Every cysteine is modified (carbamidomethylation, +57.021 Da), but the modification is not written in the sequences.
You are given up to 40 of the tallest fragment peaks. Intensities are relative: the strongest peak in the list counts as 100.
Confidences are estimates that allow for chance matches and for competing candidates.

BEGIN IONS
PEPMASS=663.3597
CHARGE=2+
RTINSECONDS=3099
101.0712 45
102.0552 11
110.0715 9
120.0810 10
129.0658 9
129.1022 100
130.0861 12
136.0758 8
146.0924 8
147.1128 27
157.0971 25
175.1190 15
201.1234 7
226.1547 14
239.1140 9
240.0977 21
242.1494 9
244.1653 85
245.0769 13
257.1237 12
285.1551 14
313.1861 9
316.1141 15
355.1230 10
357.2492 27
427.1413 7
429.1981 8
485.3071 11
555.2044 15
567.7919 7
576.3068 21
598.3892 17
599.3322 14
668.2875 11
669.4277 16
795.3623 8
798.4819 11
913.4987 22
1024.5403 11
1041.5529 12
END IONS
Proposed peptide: GVQQDEALQLPK
ID confidence: 0.99
Modified residues: none | Calculated mass: 1324.6987 Da | Matched intensity: 73% | Protein match: 5-taurinomethyluridine-[tRNA] synthase subunit MTO1, mitochondrial (MTO1, Q9Y2Z2) | Residues: 626-637 | Species: Homo sapiens | Measured neutral mass: 1324.705 Da | Stretches of unproven order: G1-V2, D5-E6
Identified fragments: y1 (147.1128) | y2 (244.1653) | y3 (357.2492) | y4 (485.3071) | y5 (598.3892) | y6 (669.4277) | y8 (913.4987) | y9 (1041.5529) | b2 (157.0971) | b3 (285.1551) | y1-NH3 (130.0861) | y2-H2O (226.1547) | y10-H2O(2+) (576.3068) | a2 (129.1022) | int. LQ (242.1494) | int. DE (245.0769) | int. QQ (257.1237) | int. ALQ (313.1861) | int. DEA (316.1141) | int. DEAL (429.1981) | immonium Q (101.0712) | immonium E (102.0552)

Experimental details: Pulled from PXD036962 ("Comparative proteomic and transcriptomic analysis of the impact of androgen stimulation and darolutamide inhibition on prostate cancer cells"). The sample is from Homo sapiens. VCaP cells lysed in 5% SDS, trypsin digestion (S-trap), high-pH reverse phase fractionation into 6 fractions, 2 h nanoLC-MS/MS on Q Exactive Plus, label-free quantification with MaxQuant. Experimental condition: strain: VCaP; material: prostate cancer cell line. Proteins were digested with trypsin. Acquisition details: instrument Q Exactive Plus, fragmentation HCD.